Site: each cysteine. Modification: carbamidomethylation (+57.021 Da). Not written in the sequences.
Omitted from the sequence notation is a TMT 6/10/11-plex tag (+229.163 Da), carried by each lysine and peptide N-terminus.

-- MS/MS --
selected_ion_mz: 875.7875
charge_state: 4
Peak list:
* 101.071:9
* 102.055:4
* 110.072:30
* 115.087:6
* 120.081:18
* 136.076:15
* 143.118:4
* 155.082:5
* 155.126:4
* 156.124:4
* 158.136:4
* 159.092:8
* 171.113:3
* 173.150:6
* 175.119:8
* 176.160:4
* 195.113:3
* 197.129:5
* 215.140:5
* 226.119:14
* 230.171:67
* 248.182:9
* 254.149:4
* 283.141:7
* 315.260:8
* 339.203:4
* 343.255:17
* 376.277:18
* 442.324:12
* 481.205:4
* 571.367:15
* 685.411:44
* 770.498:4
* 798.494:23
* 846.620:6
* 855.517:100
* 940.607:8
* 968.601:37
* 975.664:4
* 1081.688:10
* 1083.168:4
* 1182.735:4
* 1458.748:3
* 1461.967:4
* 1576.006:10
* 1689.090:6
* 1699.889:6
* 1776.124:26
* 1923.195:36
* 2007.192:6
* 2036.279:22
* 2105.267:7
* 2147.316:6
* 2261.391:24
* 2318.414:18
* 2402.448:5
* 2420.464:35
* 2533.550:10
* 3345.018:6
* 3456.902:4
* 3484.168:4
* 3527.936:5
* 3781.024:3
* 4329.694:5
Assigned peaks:
376.277 y1
846.620 y3
975.664 y4
1461.967 y6
1576.006 y7
1689.090 y8
1776.124 y9
1923.195 y10
2036.279 y11
2261.391 y13
2318.414 y14
343.255 b1
442.324 b2
571.367 b3
685.411 b4
798.494 b5
855.517 b6
968.601 b7
1081.688 b8
1182.735 b9
2147.316 y12-NH3
2402.448 y15-NH3
315.260 a1
770.498 a5
940.607 a7
143.118 internal-LG-CO
155.082 internal-GP
171.113 internal-LG
197.129 internal-LT-H2O
215.140 internal-LT
226.119 internal-PQ
283.141 internal-GPQ
339.203 internal-PQL
101.071 imm Q
102.055 imm E
120.081 imm F
230.171 intact tag
Likeliest peptide: IVENLGILTGPQLFSLNKEELKK, probability 0.99
Explained intensity: 75%
Bonds covered: 19 of 22
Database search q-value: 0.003
Order not shown by the fragments: P11-Q12, K18-E19, L21-K22

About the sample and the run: Sample origin: Homo sapiens. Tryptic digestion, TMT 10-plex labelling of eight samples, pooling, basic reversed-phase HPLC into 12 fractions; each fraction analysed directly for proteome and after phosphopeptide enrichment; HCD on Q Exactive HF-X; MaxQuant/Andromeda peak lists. For digestion, trypsin was used. The instrument in this experiment was Q Exactive HF-X. The peak lists were processed by MaxQuant, which moves fragments of known charge to their 1+ m/z.